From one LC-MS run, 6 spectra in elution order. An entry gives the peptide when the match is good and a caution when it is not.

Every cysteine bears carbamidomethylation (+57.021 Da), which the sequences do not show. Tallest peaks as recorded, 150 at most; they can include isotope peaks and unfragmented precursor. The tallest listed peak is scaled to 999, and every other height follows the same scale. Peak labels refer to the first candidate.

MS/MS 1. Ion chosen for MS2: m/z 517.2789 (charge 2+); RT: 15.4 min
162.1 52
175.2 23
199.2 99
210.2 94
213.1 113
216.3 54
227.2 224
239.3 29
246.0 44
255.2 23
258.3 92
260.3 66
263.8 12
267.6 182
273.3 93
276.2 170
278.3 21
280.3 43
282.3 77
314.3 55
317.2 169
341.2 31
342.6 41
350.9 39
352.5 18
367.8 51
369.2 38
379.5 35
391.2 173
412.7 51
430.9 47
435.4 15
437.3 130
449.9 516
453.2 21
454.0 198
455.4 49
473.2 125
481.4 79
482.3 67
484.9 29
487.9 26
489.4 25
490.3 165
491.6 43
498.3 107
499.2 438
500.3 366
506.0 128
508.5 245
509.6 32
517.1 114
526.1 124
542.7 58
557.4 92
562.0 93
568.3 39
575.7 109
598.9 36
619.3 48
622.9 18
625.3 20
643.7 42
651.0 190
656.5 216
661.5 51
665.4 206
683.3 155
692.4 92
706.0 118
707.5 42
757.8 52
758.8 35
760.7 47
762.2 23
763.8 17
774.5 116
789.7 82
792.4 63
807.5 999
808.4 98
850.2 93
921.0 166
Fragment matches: y1 +R 175.2 | y2 +T 276.2 | y3 +D 391.2 | y4 +V 490.3 | y6 +TT 692.4 | y7 +D 807.5 | b2 +II 227.2 | b6-H2O 625.3 | a2 199.2 | a3 314.3 | prec-H2O²⁺ 508.5 | y7 13C 808.4
Interpretation: IIDTTVDTR
Reliability: 70%

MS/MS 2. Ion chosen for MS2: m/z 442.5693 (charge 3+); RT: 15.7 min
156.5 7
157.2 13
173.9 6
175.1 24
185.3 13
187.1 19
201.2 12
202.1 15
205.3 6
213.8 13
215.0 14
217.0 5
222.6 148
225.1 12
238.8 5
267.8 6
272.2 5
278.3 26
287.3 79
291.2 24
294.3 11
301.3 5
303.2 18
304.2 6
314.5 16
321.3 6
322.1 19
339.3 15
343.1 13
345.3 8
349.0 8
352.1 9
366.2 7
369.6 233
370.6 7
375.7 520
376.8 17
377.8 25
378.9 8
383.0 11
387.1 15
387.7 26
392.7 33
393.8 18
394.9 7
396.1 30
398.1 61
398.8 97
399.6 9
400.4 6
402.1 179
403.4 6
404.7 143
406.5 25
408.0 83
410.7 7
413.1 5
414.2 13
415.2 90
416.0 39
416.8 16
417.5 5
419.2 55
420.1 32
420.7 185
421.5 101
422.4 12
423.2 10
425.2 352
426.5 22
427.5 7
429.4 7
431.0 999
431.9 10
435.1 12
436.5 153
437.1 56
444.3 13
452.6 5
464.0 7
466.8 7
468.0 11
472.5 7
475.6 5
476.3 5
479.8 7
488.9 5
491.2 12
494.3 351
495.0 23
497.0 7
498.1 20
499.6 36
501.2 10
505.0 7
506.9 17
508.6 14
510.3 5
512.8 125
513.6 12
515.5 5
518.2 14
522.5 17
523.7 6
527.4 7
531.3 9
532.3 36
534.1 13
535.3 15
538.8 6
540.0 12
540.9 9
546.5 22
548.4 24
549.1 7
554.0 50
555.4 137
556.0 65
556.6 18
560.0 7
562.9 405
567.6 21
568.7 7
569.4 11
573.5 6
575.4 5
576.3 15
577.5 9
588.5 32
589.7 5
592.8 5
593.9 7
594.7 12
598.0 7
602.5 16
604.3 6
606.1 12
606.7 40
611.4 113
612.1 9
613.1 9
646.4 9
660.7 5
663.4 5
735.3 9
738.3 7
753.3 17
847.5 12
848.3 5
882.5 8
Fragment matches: y1 +R 175.1 | y3²⁺ +LR 222.6 | y4²⁺ +E 287.3 | y8²⁺ 494.3 | y9²⁺ +H 562.9 | y9³⁺ 375.7 | y10³⁺ +S 404.7 | y4-H2O 555.4 | y10-H2O³⁺ 398.8
Interpretation: NSHTIAEELRR
Reliability: 95%
PTMs: none; Precursor error: +1.0 ppm; Protein match: Chaperone protein ClpB (clpB, A0ABY6HJ26); Protein positions: 56-66

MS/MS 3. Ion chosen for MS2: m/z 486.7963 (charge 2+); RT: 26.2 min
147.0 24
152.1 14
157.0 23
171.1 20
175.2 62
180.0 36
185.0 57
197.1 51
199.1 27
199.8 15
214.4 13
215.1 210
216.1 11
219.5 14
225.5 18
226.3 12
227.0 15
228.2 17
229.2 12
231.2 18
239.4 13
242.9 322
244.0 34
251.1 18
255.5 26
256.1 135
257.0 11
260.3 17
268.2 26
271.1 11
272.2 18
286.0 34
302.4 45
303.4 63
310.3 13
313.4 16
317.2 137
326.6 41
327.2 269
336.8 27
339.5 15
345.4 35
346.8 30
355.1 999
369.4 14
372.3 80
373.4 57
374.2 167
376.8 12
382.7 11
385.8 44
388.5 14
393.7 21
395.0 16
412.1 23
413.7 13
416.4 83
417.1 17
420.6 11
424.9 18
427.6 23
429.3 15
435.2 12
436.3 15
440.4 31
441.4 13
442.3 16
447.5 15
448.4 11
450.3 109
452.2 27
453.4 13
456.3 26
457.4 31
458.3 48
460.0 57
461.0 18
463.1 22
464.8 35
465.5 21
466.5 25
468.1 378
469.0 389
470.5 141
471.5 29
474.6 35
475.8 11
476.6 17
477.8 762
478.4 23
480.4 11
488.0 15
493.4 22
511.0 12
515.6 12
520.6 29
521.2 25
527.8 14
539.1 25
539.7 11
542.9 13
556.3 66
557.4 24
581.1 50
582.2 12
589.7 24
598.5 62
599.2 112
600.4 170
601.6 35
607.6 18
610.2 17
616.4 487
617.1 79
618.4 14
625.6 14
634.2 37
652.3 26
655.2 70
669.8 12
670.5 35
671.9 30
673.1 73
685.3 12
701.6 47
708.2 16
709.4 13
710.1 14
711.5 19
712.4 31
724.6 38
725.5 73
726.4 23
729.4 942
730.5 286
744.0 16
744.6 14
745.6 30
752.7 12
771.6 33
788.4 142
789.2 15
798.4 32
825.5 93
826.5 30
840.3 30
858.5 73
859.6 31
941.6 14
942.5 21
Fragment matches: y1 +R 175.2 | y3 +AQ 374.2 | y5 +LL 600.4 | y6 +T 701.6 | y7 +S 788.4 | b2 +AL 185.0 | b6 599.2 | b7 +A 670.5 | b8 +Q 798.4 | b4-H2O 355.1 | b5-H2O 468.1 | b7-H2O 652.3 | prec-H2O²⁺ 477.8 | y5 13C 601.6
Interpretation: ALSTLLAQR
Reliability: 85%
PTMs: none; Precursor error: +1.7 ppm

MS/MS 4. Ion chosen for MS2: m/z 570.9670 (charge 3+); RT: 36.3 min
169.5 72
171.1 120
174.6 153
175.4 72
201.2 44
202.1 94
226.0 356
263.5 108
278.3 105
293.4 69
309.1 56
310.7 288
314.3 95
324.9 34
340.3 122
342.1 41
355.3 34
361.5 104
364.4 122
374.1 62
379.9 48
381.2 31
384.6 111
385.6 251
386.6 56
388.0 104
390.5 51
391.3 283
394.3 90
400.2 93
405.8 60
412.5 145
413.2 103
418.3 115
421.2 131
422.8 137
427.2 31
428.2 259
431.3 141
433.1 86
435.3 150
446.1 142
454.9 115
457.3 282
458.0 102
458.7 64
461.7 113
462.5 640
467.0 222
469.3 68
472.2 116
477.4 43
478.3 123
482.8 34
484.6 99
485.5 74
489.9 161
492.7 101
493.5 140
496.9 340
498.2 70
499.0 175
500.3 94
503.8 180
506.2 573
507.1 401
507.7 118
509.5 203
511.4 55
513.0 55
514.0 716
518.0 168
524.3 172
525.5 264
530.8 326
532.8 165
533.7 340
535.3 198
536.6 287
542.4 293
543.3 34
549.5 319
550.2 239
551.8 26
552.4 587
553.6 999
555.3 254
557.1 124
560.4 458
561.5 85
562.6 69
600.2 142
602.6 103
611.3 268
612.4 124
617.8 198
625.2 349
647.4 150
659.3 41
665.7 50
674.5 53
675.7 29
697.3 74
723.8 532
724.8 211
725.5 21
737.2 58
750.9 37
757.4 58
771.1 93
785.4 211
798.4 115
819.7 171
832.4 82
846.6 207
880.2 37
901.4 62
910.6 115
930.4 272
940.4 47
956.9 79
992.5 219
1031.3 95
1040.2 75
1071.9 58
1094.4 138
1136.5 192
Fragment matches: y3 +ESR 391.3 | y4 +A 462.5 | y9²⁺ 532.8 | y11²⁺ +GI 617.8 | y12²⁺ +L 674.5 | y14³⁺ +HI 533.7 | b4 477.4 | b6 +GI 647.4 | b10 1136.5 | b11²⁺ +I 625.2 | b13²⁺ +AE 725.5
Interpretation: LHILGIMNDEIAESR
Reliability: 80%

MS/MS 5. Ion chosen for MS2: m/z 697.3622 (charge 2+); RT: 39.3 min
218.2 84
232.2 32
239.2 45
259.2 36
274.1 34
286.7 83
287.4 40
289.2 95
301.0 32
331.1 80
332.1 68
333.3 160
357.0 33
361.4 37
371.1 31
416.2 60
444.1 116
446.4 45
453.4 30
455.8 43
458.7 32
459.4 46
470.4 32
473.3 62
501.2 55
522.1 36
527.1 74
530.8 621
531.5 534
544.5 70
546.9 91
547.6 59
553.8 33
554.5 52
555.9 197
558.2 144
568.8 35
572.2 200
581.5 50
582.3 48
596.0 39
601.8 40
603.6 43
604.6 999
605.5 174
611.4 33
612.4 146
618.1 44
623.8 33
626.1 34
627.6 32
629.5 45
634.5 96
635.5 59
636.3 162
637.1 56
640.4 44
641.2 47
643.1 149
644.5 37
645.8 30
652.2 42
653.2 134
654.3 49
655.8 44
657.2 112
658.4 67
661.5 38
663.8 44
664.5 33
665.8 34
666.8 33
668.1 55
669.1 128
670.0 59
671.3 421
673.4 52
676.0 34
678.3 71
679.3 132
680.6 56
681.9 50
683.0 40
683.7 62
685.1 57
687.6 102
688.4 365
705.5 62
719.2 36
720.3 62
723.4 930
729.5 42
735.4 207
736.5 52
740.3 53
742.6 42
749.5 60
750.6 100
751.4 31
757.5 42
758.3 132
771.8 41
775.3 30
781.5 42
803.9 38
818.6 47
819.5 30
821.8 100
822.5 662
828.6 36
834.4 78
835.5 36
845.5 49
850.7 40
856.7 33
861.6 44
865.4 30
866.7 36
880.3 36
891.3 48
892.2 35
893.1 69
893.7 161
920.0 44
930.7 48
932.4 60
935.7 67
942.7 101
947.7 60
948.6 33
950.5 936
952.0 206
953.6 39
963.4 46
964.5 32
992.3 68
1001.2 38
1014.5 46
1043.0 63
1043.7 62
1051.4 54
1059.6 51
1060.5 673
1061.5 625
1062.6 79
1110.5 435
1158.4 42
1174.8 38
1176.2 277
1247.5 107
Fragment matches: nothing assigned
Interpretation: unknown

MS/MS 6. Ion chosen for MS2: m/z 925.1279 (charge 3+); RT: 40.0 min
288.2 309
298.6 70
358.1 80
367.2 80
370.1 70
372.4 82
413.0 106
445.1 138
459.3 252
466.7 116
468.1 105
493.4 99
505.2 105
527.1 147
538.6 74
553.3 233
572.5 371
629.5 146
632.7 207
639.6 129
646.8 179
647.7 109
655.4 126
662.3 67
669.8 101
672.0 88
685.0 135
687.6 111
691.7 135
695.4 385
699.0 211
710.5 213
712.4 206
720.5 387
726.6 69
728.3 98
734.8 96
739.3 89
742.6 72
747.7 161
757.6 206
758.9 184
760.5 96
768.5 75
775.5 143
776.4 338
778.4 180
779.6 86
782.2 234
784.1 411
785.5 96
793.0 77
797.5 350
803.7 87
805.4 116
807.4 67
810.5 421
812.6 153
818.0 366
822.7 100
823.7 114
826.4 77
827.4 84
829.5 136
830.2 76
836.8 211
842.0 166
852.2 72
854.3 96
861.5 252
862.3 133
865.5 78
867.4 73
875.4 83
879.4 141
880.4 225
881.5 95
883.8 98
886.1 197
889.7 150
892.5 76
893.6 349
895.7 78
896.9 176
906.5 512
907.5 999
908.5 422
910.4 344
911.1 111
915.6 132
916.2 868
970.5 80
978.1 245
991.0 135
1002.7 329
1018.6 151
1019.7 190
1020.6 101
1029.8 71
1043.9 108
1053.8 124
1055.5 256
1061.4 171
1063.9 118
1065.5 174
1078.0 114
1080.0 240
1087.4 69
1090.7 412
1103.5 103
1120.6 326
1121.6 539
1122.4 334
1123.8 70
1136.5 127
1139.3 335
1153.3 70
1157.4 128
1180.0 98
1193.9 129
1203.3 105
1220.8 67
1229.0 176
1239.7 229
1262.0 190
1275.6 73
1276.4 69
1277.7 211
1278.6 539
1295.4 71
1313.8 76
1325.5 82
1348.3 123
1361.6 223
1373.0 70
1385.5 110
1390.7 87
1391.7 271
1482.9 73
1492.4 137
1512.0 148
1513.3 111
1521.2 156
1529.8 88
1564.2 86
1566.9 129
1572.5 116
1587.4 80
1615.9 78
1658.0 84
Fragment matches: nothing assigned
Interpretation: unidentified

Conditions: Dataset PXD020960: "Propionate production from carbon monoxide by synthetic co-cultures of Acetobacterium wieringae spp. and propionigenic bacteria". The study's record names Acetobacterium wieringae and Anaerotignum neopropionicum DSM 3847. Experimental condition: strain: Acetobacterium wieringae strain JM + Anaerotignum neopropionicum DSM 3847; material: cell pellet; treatment: carbon monoxide with 20 mM acetate; medium: basal medium with 1 mM formate, 0.1 g/L yeast extract, 20 mM acetate, CO/N2/CO2 (50:30:20) headspace; time: day 4; extract: SDS lysate, in-gel trypsin digest; fraction: gel slice 1. Proteins were proteolysed with trypsin. Instrument: LTQ Orbitrap; fragmentation: CID. Low-resolution MS/MS; allow 0.5 m/z on fragment masses.